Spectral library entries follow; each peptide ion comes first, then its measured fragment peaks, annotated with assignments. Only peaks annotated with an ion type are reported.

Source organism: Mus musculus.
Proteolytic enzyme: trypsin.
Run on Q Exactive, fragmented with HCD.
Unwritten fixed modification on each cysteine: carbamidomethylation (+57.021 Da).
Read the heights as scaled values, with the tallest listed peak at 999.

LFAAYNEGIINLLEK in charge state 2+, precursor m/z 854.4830
120.081 ... 590 immonium F
129.103 ... 94 y1-H2O
130.086 ... 87 y1-NH3
136.076 ... 370 immonium Y
147.113 ... 107 y1
171.113 ... 89 internal GI
219.113 ... 132 internal FA
228.135 ... 73 internal IN
233.165 ... 868 a2
235.108 ... 160 internal AY
244.093 ... 109 internal NE
258.145 ... 102 y2-H2O
261.160 ... 999 b2
276.156 ... 140 y2
290.150 ... 190 internal FAA
306.145 ... 113 internal AAY
332.198 ... 727 b3
375.240 ... 149 a4
389.242 ... 167 y3
403.234 ... 170 b4
616.372 ... 303 y5
729.449 ... 395 y6
899.559 ... 542 y8
1028.598 ... 372 y9
1142.645 ... 635 y10
1305.708 ... 534 y11
1376.739 ... 266 y12
1447.779 ... 210 y13
Est. probability: 0.90

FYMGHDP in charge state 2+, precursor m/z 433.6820
70.066 ... 374 immonium P
88.040 ... 60 immonium D
110.072 ... 164 immonium H
116.071 ... 82 y1
120.081 ... 999 immonium F
136.076 ... 481 immonium Y
283.144 ... 268 a2
310.115 ... 86 internal GHD
326.129 ... 84 internal MGH
441.156 ... 194 internal MGHD
556.219 ... 86 y5
719.285 ... 45 y6
Est. probability: 0.95

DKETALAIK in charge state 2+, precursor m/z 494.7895
74.060 ... 57 immonium T
84.045 ... 94 immonium E-H2O
84.081 ... 301 immonium K-NH3
86.097 ... 999 immonium L/I
102.055 ... 91 immonium E
129.103 ... 527 y1-H2O
130.087 ... 138 y1-NH3
147.113 ... 295 y1
226.119 ... 97 b2-H2O
244.130 ... 63 b2
260.197 ... 60 y2
437.277 ... 47 y8^2
616.405 ... 70 y6
745.457 ... 115 y7
Est. probability: 0.99

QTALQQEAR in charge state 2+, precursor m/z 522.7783
84.045 ... 229 immonium E-H2O
86.097 ... 999 immonium L/I
101.071 ... 293 a1
102.055 ... 116 immonium E
175.119 ... 300 y1
202.119 ... 114 a2
212.103 ... 212 b2-H2O
213.087 ... 69 b2-NH3
230.113 ... 151 b2
242.150 ... 66 internal LQ
246.156 ... 310 y2
283.140 ... 108 b3-H2O
375.198 ... 139 y3
397.208 ... 65 b4-NH3
503.257 ... 328 y4
513.770 ... 651 precursor-H2O^2
613.305 ... 62 y5-H2O
614.290 ... 173 y5-NH3
631.316 ... 441 y5
744.400 ... 224 y6
815.436 ... 403 y7
916.485 ... 62 y8
Est. probability: 0.99